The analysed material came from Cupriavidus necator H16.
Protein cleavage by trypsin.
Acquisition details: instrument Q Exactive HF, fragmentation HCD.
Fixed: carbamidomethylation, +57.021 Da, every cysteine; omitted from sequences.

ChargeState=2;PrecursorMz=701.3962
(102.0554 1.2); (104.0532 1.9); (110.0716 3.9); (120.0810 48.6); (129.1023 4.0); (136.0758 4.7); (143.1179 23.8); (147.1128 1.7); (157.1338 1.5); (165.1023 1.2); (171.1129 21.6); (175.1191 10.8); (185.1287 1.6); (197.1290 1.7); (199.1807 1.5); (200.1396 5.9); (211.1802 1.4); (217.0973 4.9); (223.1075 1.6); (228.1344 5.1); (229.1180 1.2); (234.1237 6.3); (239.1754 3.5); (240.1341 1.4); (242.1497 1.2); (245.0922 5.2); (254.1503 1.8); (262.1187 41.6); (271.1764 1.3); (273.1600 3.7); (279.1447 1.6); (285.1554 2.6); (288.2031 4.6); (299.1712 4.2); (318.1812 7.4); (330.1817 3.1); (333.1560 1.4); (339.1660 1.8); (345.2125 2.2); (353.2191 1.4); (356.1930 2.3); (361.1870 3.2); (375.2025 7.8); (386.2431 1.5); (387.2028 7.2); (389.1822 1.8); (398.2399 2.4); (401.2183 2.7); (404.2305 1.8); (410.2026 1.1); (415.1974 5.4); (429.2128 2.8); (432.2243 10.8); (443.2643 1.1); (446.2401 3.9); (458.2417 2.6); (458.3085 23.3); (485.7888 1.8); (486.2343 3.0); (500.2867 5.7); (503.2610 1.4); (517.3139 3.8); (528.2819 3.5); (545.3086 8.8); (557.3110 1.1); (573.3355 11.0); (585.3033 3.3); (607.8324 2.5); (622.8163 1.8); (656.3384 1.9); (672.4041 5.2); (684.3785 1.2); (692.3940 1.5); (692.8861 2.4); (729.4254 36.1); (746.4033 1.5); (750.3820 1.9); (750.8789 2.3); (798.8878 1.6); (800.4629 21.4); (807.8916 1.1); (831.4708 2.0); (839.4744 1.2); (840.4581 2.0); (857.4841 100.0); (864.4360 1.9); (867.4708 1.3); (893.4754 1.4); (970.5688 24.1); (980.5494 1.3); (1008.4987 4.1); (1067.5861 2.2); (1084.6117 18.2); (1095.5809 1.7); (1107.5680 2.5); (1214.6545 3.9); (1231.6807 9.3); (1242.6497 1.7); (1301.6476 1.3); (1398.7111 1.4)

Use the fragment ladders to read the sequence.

The neutral mass is 1400.778 Da for the 2+ precursor at m/z 701.3962.

y series, reading in from the C-terminus, initial value water plus a proton (19.018):
y1 175.1191: +156.1013 = R
y2 288.2031: +113.0840 = L/I
y4 458.3085: +170.1054 = a gap that could be A + V, or G + L/I
y5 573.3355: +115.0270 = D
y6 672.4041: +99.0686 = V
y7 729.4254: +57.0213 = G
y8 800.4629: +71.0375 = A
y9 857.4841: +57.0212 = G
y10 970.5688: +113.0847 = L/I
y11 1084.6117: +114.0429 = N
y12 1231.6807: +147.0690 = F
End of the y ladder to MH+: 170.10 = a gap that could be A + V, or G + L/I

b series, reading in from the N-terminus, initial value a proton (1.007):
b2 171.1129: +170.1056 = a gap that could be A + V, or G + L/I
b3 318.1812: +147.0683 = F
b4 432.2243: +114.0431 = N
b5 545.3086: +113.0843 = L/I

Combined: [gap 170.1056]FNLGAGVD[gap 170.1054]LR. These steps give only the mass of each gap. L is written for L/I.

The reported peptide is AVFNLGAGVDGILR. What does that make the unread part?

170.1056: AV, 170.106 by calculation
170.1054: GI, 170.106 by calculation
The peptide's calculated mass is 1400.778 Da.

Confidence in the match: almost certain
Identified fragments:
* 120.0810 = immonium F
* 143.1179 = a2
* 171.1129 = b2
* 175.1191 = y1
* 200.1396 = int. NL-CO
* 228.1344 = int. NL
* 234.1237 = int. FN-CO
* 242.1497 = int. LGA
* 262.1187 = int. FN
* 271.1764 = y2-NH3
* 285.1554 = int. NLG
* 288.2031 = y2
* 299.1712 = int. LGAG
* 318.1812 = b3
* 356.1930 = int. NLGA
* 361.1870 = int. VFN
* 375.2025 = int. FNL
* 404.2305 = a4
* 415.1974 = b4-NH3
* 432.2243 = b4
* 458.3085 = y4
* 485.7888 = y10(2+)
* 517.3139 = a5
* 528.2819 = b5-NH3
* 545.3086 = b5
* 573.3355 = y5
* 585.3033 = b6-NH3
* 607.8324 = y12-NH3(2+)
* 656.3384 = b7-NH3
* 672.4041 = y6
* 692.3940 = p-H2O(2+)
* 692.8861 = p-NH3(2+)
* 729.4254 = y7
* 800.4629 = y8
* 839.4744 = y9-H2O
* 840.4581 = y9-NH3
* 857.4841 = y9
* 970.5688 = y10
* 1067.5861 = y11-NH3
* 1084.6117 = y11
* 1214.6545 = y12-NH3
* 1231.6807 = y12